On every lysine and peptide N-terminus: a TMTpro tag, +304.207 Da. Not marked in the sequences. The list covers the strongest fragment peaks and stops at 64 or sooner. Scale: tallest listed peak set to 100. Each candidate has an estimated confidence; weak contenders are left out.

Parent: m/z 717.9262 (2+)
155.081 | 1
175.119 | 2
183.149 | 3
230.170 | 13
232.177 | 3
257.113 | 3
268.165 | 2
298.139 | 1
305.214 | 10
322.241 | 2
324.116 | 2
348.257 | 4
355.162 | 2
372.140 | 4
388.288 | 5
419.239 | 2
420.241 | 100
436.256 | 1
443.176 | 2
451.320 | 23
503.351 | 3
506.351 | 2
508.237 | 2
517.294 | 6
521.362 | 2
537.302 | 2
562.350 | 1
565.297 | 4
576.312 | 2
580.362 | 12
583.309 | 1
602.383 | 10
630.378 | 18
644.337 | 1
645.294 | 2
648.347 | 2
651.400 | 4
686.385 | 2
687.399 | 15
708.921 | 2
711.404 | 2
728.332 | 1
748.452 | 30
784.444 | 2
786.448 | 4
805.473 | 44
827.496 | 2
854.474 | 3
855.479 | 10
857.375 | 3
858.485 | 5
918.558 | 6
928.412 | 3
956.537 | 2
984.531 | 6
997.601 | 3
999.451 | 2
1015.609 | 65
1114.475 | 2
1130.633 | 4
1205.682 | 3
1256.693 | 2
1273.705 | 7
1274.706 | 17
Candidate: DPLGPAEK - very strong, 99%
Mods: only the fixed ones; Calculated mass: 1433.8375 Da; Precursor error: +0.2 ppm; Matched intensity: 74%; Bonds covered: 7 of 7; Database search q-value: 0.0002; Protein match: Olfactomedin-like protein 3 (Olfml3, Q8BK62); Position in protein: 161-168; Organism: Mus musculus; Precursor neutral mass: 1433.838 Da; Order taken from the database: none
Peak annotations:
- y1+, 451.320
- y2+, 580.362
- y3+, 651.400
- y4+, 748.452
- y5+, 805.473
- y6+, 918.558
- y7+, 1015.609
- b1+, 420.241
- b2+, 517.294
- b3+, 630.378
- b4+, 687.399
- b5+, 784.444
- b7+, 984.531
- y2-H2O+, 562.350
- y7-H2O+, 997.601
- a3+, 602.383
- a7+, 956.537
- parent-H2O++, 708.921
- GP internal, 155.081
- PLG internal, 268.165
- PAE internal, 298.139
- GPAE internal, 355.162
- PLGPA internal, 436.256
- PLGPAE internal, 565.297
- whole tag, 305.214

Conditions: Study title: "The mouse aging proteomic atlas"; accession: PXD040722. organism=Mus musculus. Sample details: strain: C57BL/6J; genotype: wild type; mixed in run: ages 6, 15, 24 and 30 months. Digestion enzyme: trypsin. Acquisition was done on Orbitrap Fusion Lumos.